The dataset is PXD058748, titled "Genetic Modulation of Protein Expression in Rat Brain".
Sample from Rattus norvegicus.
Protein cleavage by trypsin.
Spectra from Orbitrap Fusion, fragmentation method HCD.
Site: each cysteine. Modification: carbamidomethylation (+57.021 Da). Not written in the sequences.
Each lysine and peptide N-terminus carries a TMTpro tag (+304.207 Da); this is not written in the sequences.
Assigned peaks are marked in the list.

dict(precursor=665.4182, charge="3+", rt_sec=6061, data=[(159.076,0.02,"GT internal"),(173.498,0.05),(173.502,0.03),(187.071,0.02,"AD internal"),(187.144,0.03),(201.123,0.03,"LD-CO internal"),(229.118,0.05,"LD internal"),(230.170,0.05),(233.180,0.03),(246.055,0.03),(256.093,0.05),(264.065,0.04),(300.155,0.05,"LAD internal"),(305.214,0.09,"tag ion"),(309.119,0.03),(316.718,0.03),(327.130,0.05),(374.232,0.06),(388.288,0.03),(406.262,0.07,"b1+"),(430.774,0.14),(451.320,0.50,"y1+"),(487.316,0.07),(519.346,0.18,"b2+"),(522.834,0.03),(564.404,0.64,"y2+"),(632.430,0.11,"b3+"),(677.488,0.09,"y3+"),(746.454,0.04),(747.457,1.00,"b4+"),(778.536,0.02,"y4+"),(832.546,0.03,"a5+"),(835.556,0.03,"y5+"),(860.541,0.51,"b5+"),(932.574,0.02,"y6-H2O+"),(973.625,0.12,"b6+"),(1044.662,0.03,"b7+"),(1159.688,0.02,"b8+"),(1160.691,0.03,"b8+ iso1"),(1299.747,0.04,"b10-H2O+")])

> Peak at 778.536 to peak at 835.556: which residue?
Spacing 57.020 -> glycine (G), residue mass 57.021.

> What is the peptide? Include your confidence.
{"TLLDILADGTILK": "99%"}

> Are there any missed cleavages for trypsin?
Missed cleavages: none.

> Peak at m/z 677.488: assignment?
m/z 677.488, ion y3+, the last 3 residues (ILK), charge 1+.